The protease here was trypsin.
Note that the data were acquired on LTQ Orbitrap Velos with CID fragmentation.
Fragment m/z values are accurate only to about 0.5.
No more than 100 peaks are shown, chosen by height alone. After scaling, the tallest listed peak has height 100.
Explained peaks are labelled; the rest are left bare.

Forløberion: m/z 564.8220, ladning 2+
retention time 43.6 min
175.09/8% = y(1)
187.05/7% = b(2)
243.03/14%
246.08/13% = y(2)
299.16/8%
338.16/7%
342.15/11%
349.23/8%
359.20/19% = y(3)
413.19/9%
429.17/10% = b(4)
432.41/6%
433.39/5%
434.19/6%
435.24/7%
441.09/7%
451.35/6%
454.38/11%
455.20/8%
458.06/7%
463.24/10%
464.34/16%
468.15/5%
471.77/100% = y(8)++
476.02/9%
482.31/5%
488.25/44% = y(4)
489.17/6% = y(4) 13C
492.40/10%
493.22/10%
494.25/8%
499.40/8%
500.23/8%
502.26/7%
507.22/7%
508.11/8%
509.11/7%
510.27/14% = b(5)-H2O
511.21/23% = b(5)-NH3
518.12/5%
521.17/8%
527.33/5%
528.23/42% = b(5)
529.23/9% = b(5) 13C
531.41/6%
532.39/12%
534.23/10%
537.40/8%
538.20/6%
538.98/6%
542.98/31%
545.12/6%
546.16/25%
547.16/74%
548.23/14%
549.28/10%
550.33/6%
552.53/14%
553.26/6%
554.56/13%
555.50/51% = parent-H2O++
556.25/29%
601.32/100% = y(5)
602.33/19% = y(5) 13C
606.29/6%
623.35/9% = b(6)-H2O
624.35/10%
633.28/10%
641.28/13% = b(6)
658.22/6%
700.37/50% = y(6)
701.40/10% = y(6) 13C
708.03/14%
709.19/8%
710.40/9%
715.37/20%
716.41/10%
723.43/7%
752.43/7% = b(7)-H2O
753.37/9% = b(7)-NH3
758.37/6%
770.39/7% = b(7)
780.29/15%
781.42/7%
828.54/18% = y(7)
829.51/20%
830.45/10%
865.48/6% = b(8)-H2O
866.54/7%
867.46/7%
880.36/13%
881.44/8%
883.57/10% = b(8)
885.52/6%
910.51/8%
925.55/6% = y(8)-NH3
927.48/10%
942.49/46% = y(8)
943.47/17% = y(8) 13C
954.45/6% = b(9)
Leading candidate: SVNQVLEIAR [0.99]
Formula: C48H85N15O16
Share of listed intensity explained: 48%
Cleavages seen: 8 of 9
Order not fixed by the main ion series: S1-V2